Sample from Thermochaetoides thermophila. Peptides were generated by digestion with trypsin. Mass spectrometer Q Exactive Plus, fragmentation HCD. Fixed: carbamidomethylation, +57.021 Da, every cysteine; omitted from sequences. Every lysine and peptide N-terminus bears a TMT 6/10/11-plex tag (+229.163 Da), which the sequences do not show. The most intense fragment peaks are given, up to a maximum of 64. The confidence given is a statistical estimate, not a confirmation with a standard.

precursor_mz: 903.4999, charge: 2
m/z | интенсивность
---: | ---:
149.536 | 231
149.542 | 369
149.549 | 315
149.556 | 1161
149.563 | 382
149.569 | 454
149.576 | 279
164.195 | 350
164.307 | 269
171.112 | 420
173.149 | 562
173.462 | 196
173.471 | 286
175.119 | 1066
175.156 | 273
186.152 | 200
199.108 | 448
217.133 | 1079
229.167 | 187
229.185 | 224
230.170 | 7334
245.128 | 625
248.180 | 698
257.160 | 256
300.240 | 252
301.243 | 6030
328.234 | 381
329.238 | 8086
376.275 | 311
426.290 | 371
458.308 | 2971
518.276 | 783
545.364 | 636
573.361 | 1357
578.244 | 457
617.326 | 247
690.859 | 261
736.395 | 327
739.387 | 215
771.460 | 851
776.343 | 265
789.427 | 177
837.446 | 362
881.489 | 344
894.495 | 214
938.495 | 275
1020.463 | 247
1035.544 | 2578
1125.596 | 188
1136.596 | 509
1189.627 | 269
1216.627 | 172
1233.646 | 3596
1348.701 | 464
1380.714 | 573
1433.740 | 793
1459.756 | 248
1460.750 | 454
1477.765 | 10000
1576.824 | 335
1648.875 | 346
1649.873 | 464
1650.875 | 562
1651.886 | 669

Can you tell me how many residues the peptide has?
Number of residues: 14.

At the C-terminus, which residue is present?
Arginine, i.e. R.

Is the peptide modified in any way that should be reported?
Negative.

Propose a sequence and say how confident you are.
VPFPTPTTYDAIVR
Match confidence: 99%

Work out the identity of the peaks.
m/z 1477.765: y13
m/z 329.238: b1
m/z 230.170: cleaved tag
m/z 301.243: a1
m/z 1233.646: y11
m/z 458.308: y4
m/z 1035.544: y9
m/z 573.361: b3
m/z 217.133: internal PF-CO
m/z 175.119: y1
m/z 771.460: b5
m/z 518.276: y9^2
m/z 545.364: a3
m/z 245.128: internal PF
m/z 1380.714: y12
m/z 1136.596: y10
m/z 1348.701: b10
m/z 578.244: internal PTTYD
m/z 1460.750: y13-NH3
m/z 199.108: internal PT
m/z 171.112: internal PT-CO
m/z 426.290: b2
m/z 837.446: y7
m/z 736.395: y6
m/z 938.495: y8
m/z 690.859: y12^2
m/z 257.160: y2-NH3
m/z 1459.756: y13-H2O
m/z 617.326: y11^2
m/z 739.387: y13^2
m/z 894.495: parent-H2O^2
m/z 1216.627: y11-NH3

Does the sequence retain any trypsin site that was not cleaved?
The peptide contains none.